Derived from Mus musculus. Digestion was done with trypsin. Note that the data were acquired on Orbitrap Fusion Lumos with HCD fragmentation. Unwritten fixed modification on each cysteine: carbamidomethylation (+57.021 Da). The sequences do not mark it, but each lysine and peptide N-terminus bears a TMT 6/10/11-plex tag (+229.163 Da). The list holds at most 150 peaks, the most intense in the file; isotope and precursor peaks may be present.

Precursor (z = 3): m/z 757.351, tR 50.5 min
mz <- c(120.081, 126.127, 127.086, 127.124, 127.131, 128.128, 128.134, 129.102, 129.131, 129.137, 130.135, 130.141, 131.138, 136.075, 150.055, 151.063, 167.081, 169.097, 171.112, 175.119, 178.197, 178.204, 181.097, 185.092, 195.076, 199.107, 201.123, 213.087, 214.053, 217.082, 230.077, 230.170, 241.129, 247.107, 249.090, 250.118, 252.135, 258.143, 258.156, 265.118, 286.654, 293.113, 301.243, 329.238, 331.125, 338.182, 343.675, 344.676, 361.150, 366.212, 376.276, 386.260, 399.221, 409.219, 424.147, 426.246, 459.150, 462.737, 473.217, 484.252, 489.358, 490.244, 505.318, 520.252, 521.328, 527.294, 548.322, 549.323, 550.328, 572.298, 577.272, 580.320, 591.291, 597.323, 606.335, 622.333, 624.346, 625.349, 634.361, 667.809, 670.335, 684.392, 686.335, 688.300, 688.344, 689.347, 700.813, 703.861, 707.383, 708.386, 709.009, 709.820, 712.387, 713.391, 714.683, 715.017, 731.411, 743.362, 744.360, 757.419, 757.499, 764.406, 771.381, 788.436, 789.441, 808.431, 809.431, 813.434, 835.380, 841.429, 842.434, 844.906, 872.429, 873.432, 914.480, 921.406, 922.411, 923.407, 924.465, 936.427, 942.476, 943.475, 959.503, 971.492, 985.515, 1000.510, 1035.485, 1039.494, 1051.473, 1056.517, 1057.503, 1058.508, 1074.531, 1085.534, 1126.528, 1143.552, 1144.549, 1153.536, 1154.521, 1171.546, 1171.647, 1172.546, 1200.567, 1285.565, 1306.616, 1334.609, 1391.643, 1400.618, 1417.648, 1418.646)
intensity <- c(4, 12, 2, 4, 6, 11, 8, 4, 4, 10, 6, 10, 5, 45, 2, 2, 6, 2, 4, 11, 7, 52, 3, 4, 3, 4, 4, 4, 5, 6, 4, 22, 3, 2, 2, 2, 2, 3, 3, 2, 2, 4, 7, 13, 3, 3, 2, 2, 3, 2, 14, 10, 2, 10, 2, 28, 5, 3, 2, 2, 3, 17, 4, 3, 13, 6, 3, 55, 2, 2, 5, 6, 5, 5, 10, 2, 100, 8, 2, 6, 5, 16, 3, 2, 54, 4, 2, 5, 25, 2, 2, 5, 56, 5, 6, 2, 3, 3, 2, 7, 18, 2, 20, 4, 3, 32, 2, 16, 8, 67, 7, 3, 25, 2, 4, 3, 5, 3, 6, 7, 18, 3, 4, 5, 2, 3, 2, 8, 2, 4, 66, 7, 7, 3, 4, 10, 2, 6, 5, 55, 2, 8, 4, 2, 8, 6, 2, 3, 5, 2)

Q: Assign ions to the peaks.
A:
- y6-CH4SO+, 624.346
- b5+, 841.429
- b7+, 1057.503
- b4+, 712.387
- b3+, 549.323
- b8+, 1171.546
- y6+, 688.344
- immonium Y, 136.075
- y4-CH4SO+, 426.246
- y8-CH4SO+, 872.429
- intact tag, 230.170
- y7-CH4SO+, 771.381
- b6+, 942.476
- y4+, 490.244
- a5+, 813.434
- a4+, 684.392
- a3+, 521.328
- b1+, 329.238
- reporter ion, 126.127
- y1+, 175.119
- reporter ion, 128.128
- b2+, 386.260
- reporter ion, 129.137
- reporter ion, 130.141
- a8+, 1143.552
- reporter ion, 128.134
- y7+, 835.380
- y6-CH4SO+ iso1, 625.349
- b8+ iso1, 1172.546
- a9+, 1306.616
- b7-H2O+, 1039.494
- a1+, 301.243
- b5+ iso1, 842.434
- b7+ iso1, 1058.508
- y8+, 936.427
- b8-H2O+, 1153.536
- b6-H2O+, 924.465
- b9+, 1334.609
- reporter ion, 130.135
- int TD, 217.082
- y5-CH4SO+, 527.294
- reporter ion, 127.131
- b10-H2O+, 1417.648
- b8-NH3+, 1154.521
- b4+ iso1, 713.391
- reporter ion, 131.138
- y5+, 591.291
- y6-H2O+, 670.335
- int PT-CO, 171.112
- int DN, 230.077
- int YE, 293.113
- int PT, 199.107
- reporter ion, 127.124
- a6+, 914.480
- reporter ion, 129.131
- y6+ iso1, 689.347
- int TDN, 331.125
- int PT-H2O, 181.097
- b6+ iso1, 943.475
- y2-CH4SO+, 258.156
- int TM[Oxidation], 249.090
- y6++, 344.676
- int PA, 169.097
- b3+ iso1, 550.328
- y4-NH3+, 473.217
- a8+ iso1, 1144.549
- y8-CH4SO+ iso1, 873.432
- int YT-H2O, 247.107
- int YT, 265.118
- y9-CH4SO+, 1035.485
- b10-H2O+ iso1, 1418.646

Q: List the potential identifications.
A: VGYYETDNYTM[Oxidation]PTPAM[Oxidation]R
Confidence: near certain

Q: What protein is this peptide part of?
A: Fatty-acid amide hydrolase 1 (Faah, O08914), residues 327 to 343.